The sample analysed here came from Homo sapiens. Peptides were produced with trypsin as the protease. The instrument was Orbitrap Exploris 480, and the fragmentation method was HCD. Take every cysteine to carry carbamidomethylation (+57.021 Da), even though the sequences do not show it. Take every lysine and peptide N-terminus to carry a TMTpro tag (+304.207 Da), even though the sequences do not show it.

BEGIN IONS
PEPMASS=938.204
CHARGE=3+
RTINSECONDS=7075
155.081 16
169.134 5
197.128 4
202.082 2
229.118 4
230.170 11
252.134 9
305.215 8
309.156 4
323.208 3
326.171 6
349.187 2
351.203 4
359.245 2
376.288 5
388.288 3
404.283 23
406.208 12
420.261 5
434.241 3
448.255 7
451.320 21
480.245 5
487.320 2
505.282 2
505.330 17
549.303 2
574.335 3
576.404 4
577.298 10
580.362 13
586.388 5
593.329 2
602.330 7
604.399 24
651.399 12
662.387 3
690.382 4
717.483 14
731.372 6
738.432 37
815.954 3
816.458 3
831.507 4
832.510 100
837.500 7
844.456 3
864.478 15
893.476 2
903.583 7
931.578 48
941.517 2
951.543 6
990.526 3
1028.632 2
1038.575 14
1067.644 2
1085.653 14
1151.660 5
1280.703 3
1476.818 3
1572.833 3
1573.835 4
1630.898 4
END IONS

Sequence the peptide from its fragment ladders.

The precursor m/z of 938.204 at charge 3+ translates to a neutral mass of 2811.590 Da.

y ions read from the C-terminal end; the starting point is water plus a proton (19.018):
y1 451.320: +432.302 = K(+304.21)
y2 580.362: +129.042 = E
y3 651.399: +71.037 = A
y4 738.432: +87.033 = S
y5 837.500: +99.068 = V
y6 951.543: +114.043 = N
y7 1038.575: +87.032 = S
y8 1151.660: +113.085 = L/I
y9 1280.703: +129.043 = E
y11 1476.818: +196.115 = possibly P + V
y13 1630.898: +154.080 = possibly G + P
Difference between MH+ and the last y ion: 1181.70 = an unread stretch

b ions, from the N-terminus, starting at a proton (1.007):
b1 404.283: +403.276 = V with the terminal +304.21
b2 505.330: +101.047 = T
b3 604.399: +99.069 = V
b4 717.483: +113.084 = L/I
b5 832.510: +115.027 = D
b6 931.578: +99.068 = V
b7 1028.632: +97.054 = P
b8 1085.653: +57.021 = G

Given the precursor mass, the b ion at 1085.653 and the y ion at 1630.898 break bonds that are 97.05 apart: P

These steps get as far as VTVLDVPGP{154.080}{196.115}ELSNVSAEK, leaving the gaps open. Each L may be isoleucine.

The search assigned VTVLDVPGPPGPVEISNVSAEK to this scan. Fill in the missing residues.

PG weighs 154.074, for the gap of 154.080.
PV weighs 196.121, for the gap of 196.115.
Whole peptide: calculated 2811.588 Da, measured 2811.590.

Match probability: 0.99
What each peak is:
b5 832.510
b6 931.578
y4 738.432
b3 604.399
b1 404.283
y1 451.320
b2 505.330
internal PG 155.081
y14^2 864.478
b8 1085.653
b4 717.483
y7 1038.575
y2 580.362
y3 651.399
internal PGPPG 406.208
internal PPGPVE 577.298
internal PGP 252.134
whole tag 305.215
y5 837.500
a6 903.583
internal PPGPV 448.255
internal PVE 326.171
y6 951.543
a1 376.288
b3-H2O 586.388
internal VP-CO 169.134
internal PGPVE 480.245
y8 1151.660
y10^2 690.382
a3 576.404
internal VP 197.128
internal GPPG 309.156
y13 1630.898
internal VPGP 351.203
internal LD 229.118
y13^2 iso1 816.458
y9 1280.703
y13^2 815.954
y11 1476.818
b2-H2O 487.320
internal PGPVEI 593.329
internal SN 202.082
b7 1028.632
b8-H2O 1067.644
internal PGPP 349.187
y16^2 941.517